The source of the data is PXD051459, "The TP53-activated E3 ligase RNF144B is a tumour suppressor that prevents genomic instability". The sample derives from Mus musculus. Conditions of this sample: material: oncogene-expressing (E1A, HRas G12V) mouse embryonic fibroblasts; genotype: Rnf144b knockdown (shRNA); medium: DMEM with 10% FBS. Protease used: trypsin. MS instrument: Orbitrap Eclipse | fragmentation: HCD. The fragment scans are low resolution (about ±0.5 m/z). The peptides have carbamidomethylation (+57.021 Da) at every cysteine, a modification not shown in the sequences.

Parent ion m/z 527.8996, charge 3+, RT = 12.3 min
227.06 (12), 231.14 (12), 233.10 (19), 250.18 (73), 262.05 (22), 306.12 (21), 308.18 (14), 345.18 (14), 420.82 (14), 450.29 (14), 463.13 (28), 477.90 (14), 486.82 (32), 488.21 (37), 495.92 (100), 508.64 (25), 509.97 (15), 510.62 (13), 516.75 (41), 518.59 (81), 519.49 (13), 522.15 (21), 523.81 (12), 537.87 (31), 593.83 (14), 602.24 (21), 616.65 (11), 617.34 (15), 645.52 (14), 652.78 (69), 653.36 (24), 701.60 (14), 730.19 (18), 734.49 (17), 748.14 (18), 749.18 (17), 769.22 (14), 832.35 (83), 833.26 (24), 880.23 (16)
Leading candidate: NYTENKPSCPEDK (99%)
Formula: C65H100N18O26S | Calculated monoisotopic mass: 1580.6777 Da | Intensity explained: 37% | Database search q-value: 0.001 | Protein's organism: Mus musculus | Measured neutral mass: 1580.677 Da | Residues the ladder does not order: N5-K6, P7-C9, P10-E11, D12-K13
Peak assignments:
mz,ion
832.35,y7
250.18,a2
652.78,y11++
488.21,y4
537.87,y9++
833.26,y7 iso1
262.05,y2
602.24,y10++
522.15,precursor-H2O+++
734.49,y12++